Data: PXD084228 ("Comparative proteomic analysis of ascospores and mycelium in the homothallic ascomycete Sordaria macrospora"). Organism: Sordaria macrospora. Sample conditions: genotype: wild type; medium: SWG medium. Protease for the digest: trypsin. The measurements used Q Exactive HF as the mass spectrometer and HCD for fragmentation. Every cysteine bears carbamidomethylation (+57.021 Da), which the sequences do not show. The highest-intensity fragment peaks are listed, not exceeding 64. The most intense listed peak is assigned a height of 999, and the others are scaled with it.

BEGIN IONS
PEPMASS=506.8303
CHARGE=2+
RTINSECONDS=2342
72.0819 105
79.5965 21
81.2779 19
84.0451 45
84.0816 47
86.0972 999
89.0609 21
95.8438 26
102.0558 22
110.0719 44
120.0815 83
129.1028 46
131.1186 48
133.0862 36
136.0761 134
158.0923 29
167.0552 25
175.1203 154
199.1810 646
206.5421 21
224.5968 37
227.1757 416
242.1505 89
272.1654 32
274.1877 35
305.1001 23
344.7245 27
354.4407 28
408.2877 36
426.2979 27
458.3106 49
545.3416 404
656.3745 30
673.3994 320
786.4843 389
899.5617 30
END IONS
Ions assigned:
  72.08 imm V
  84.05 imm Q-NH3
  86.10 imm L/I
  158.09 y1-NH3
  175.12 y1
  199.18 a2
  227.18 b2
  242.15 internal-LQ
  274.19 y2
  458.31 y4
  545.34 y5
  656.37 y6-NH3
  673.40 y6
  786.48 y7
  899.56 y8
Interpretation: LLLQSAIVR, confident, 99%
PTMs: none
Elemental formula: C46H85N13O12
Monoisotopic mass: 1011.6441 Da
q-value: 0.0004
Species: Sordaria macrospora